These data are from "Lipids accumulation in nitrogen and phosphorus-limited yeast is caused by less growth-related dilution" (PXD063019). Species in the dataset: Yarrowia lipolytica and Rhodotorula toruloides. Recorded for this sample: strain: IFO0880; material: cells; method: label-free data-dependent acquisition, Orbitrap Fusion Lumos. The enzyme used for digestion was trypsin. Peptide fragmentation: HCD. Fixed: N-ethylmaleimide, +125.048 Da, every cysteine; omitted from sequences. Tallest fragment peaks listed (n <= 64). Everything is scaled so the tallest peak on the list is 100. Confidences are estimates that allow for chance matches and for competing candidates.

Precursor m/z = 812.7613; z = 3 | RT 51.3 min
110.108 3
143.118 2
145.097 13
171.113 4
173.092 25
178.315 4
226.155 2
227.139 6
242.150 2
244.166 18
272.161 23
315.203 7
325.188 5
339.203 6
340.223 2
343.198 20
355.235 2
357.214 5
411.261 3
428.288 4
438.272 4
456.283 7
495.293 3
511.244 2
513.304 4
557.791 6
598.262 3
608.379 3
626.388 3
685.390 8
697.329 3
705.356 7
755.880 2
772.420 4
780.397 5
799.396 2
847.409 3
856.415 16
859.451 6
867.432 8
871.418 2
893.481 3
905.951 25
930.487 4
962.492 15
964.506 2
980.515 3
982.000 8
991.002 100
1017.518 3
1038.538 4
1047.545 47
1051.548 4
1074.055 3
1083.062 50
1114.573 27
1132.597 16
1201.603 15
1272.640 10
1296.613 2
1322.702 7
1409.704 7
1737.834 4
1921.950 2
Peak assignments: 244.166 [y(2)], 315.203 [y(3)], 685.390 [y(7)], 772.420 [y(8)], 859.451 [y(9)], 930.487 [y(10)], 1017.518 [y(11)], 1114.573 [y(12)], 557.791 [y(12)(2+)], 1201.603 [y(13)], 1272.640 [y(14)], 1409.704 [y(15)], 705.356 [y(15)(2+)], 755.880 [y(16)(2+)], 799.396 [y(17)(2+)], 856.415 [y(18)(2+)], 905.951 [y(19)(2+)], 962.492 [y(20)(2+)], 991.002 [y(21)(2+)], 1047.545 [y(22)(2+)], 1083.062 [y(23)(2+)], 1132.597 [y(24)(2+)], 173.092 [b(2)], 272.161 [b(3)], 343.198 [b(4)], 456.283 [b(5)], 513.304 [b(6)], 626.388 [b(7)], 1322.702 [b(14)], 226.155 [y(2)-H2O], 227.139 [y(2)-NH3], 847.409 [y(18)-H2O(2+)], 982.000 [y(21)-H2O(2+)], 1038.538 [y(22)-H2O(2+)], 1074.055 [y(23)-H2O(2+)], 325.188 [b(4)-H2O], 438.272 [b(5)-H2O], 495.293 [b(6)-H2O], 608.379 [b(7)-H2O], 145.097 [a(2)], 428.288 [a(5)], 143.118 [AV-CO internal], 171.113 [AV internal], 242.150 [AVA internal], 355.235 [AVAL internal]
Plausible peptides:
1. TAVALGLVNSTHASPSASSPTTAAPK 0.99
Modifications: none | Monoisotopic mass: 2435.2656 Da | Mass error: -1.5 ppm | Bonds covered: 20 of 25 | Organism: Rhodotorula toruloides | Precursor neutral mass: 2435.262 Da | Residues whose order the peaks leave open: T1-A2, P20-A23, P25-K26